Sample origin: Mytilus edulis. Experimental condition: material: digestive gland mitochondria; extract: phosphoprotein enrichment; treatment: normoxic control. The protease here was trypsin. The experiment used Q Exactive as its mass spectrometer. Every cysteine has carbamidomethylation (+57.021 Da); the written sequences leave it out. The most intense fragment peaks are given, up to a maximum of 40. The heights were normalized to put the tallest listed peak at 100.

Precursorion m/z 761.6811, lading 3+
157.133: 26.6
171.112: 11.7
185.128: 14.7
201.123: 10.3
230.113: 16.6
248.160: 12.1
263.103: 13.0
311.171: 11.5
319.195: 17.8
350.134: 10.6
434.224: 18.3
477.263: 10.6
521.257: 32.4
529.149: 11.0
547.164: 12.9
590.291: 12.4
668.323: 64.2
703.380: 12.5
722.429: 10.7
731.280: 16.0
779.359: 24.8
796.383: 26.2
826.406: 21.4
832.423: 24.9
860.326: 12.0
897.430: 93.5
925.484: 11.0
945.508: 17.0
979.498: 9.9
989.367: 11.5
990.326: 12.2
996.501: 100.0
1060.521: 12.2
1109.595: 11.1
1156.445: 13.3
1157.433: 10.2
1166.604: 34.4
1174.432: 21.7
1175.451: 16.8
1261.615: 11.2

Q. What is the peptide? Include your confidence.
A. ALSGDDGDEEQGIVTQFSDATK (confidence 0.99)

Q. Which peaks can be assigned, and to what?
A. 157.133 a2 | 171.112 int. GI | 185.128 b2 | 201.123 int. LS | 230.113 int. TQ | 248.160 y2 | 311.171 b4-H2O | 319.195 y3 | 350.134 int. FSD | 434.224 y4 | 521.257 y5 | 668.323 y6 | 731.280 b8 | 779.359 y7-NH3 | 796.383 y7 | 860.326 b9 | 897.430 y8 | 989.367 b10 | 996.501 y9 | 1156.445 b12-H2O | 1166.604 y11

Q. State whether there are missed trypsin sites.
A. None present.